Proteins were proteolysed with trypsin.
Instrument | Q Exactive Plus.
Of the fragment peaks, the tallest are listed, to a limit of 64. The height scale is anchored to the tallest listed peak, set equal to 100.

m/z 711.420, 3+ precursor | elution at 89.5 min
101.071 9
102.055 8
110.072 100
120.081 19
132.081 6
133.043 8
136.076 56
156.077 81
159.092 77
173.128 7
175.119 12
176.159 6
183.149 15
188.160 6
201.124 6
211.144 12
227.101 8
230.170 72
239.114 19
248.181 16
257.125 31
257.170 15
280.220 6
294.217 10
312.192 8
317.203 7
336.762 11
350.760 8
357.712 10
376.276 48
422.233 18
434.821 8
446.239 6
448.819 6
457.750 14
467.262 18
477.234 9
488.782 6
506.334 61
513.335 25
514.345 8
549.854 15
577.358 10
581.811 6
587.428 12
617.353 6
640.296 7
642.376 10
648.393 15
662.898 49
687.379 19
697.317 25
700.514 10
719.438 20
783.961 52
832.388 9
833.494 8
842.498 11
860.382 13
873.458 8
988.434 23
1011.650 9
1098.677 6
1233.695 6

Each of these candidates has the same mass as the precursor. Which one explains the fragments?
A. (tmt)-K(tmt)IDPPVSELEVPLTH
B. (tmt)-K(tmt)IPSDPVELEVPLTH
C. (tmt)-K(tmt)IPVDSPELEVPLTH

Choice C ((tmt)-K(tmt)IPVDSPELEVPLTH).

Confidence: 99%
Fragment ions:
- 110.07: immonium H
- 156.08: y1
- 230.17: cleaved tag
- 506.33: b5^2
- 783.96: b10^2
- 662.90: b8^2
- 257.13: y2
- 719.44: b9^2
- 239.11: y2-18
- 467.26: y4
- 183.15: int(IP-28)
- 549.85: b6^2
- 211.14: int(IP)
- 587.43: b1
- 294.22: b1^2
- 700.51: b2
- 350.76: b2^2
- 227.10: int(PE)
- 312.19: int(PLT)
- 102.06: immonium E
- 833.49: b11^2
- 448.82: b4^2